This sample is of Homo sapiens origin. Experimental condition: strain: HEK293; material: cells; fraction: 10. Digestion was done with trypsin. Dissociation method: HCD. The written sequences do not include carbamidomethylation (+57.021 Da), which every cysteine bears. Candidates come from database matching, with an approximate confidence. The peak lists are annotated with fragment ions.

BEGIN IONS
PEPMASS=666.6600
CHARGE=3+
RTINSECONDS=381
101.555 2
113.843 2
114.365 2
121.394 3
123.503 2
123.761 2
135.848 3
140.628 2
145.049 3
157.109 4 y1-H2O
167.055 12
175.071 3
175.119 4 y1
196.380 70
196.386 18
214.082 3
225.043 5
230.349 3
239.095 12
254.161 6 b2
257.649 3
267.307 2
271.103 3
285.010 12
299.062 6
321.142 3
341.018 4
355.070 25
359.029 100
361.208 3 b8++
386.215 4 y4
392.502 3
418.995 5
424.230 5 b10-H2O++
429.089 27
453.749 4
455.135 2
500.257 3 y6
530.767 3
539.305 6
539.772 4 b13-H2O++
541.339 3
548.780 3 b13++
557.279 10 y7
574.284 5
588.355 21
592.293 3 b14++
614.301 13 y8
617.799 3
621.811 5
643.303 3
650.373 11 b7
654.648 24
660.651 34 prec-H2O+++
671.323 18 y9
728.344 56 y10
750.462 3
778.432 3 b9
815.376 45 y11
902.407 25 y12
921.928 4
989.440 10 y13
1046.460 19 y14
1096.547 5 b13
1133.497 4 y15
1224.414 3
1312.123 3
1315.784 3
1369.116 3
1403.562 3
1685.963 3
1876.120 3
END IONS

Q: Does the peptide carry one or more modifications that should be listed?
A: None to report.

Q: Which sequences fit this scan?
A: RPGPGGKAGSSGSSSGGGGGGPGGR, strong, 90%

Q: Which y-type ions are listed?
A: y1, y4, y6, y7, y8, y9, y10, y11, y12, y13, y14 and y15.

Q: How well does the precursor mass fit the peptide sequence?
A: With a calculated m/z of 666.6547, the error comes to +7.9 ppm.

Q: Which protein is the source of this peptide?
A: Protein PRRC2A (PRRC2A, P48634), residues 1398 to 1422.